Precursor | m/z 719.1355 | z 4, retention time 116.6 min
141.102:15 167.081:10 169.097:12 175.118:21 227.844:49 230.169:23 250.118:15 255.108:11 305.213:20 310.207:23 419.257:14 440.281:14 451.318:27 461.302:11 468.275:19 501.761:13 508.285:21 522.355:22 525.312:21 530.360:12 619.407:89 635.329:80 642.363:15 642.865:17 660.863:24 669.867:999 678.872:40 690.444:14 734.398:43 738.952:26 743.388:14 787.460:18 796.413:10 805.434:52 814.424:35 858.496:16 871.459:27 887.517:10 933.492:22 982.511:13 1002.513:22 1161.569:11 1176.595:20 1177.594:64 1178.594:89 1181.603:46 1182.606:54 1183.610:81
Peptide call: [TMTpro]-NTDVAQS[Phospho]PEAPK[TMTpro]QEAPAK[TMTpro]
Probability: 0.99
Modifications: a TMTpro tag on the N-terminus, phosphorylation on S7, a TMTpro tag on K12 and a TMTpro tag on K18
Formula: C103[13C]21H205N26[15N]6O42P
Mass error: -0.8 ppm
Intensity explained: 22%
Bonds covered: 11 of 17
Taxon: Homo sapiens
Measured neutral mass: 2872.513 Da
Residues whose order the peaks leave open: T2-D3, P8-A10, P11-E14
Fragment annotation:
  619.407 y3
  635.329 b3
  805.434 b5
  734.398 b4
  451.318 y1
  738.952 y8^2
  310.207 y3^2
  933.492 b6
  1002.513 b7-H3PO4
  522.355 y2
  305.213 whole tag
  1176.595 b16^2
  787.460 PK[TMTpro]QE internal
  858.496 PK[TMTpro]QEA internal
  690.444 y4
  419.257 b1
  887.517 y11^2

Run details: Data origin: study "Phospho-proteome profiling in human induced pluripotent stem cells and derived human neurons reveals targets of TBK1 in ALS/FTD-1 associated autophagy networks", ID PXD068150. Species sampled: Homo sapiens. Recorded for this sample: method: TMTpro 18-plex, Orbitrap HCD MS2. The enzyme used for digestion was trypsin. MS2 fragmentation method: HCD.